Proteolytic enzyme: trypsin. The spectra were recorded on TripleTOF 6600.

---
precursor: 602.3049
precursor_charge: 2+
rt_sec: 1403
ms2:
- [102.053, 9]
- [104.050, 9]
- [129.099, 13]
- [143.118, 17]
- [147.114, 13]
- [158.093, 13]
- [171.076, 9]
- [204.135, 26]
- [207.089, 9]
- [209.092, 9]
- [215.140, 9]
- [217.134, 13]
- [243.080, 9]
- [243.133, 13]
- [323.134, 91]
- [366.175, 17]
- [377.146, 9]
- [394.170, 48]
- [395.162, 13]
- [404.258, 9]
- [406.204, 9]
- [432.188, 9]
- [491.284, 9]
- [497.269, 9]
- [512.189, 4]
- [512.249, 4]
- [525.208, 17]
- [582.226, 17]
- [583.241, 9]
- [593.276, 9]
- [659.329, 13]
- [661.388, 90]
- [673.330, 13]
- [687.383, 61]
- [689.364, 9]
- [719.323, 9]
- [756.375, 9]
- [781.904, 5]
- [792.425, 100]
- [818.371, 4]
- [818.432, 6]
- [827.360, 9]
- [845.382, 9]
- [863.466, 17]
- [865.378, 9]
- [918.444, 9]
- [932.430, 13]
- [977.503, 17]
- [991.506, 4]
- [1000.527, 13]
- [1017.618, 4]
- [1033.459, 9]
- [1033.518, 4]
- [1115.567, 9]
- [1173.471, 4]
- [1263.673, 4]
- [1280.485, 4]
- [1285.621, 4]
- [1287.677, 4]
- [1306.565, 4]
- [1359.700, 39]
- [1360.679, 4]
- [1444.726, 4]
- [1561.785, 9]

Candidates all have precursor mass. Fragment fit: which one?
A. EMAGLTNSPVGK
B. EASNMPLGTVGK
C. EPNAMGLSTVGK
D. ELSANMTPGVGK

Chosen: C (EPNAMGLSTVGK).

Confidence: secure
Identified fragments: y1 147.114, y2 204.135, y4 404.258, y5 491.284, y7 661.388, y8 792.425, y9 863.466, y10 977.503, b2-H2O 209.092, b3-H2O 323.134, b4-H2O 394.170, b4-NH3 395.162, b5-H2O 525.208, b6-H2O 582.226, a1 102.053, immonium M 104.050